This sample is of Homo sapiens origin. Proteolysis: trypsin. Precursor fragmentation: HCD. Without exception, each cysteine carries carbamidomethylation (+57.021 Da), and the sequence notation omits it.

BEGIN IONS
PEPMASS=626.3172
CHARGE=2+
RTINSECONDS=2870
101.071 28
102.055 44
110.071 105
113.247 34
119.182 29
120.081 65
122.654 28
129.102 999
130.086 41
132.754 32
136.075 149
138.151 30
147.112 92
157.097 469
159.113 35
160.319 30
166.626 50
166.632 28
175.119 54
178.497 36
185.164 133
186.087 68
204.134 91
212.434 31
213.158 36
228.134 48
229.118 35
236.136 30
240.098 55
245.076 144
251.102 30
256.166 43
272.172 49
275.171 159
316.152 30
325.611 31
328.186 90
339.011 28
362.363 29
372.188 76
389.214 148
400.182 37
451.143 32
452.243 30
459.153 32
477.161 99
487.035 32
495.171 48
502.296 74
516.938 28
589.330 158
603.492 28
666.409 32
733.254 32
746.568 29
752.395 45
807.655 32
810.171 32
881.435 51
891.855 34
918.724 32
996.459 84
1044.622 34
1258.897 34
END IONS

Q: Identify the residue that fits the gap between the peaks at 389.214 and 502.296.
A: They sit 113.082 apart, and that matches leucine or isoleucine (L/I) (residue mass 113.084).

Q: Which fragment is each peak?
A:
147.112	y1+
204.134	y2+
275.171	y3+
389.214	y4+
502.296	y5+
589.330	y6+
752.395	y7+
881.435	y8+
996.459	y9+
157.097	b1+
256.166	b2+
130.086	y1-NH3+
372.188	y4-NH3+
129.102	a1+
186.087	int NA
228.134	int LN
245.076	int DE
251.102	int YS
495.171	int DEYS
102.055	imm E
136.075	imm Y

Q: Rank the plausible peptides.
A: (carb)-LVDEYSLNAGK 0.99

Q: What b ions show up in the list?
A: b1 and b2.

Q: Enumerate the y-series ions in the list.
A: y1, y2, y3, y4, y5, y6, y7, y8 and y9.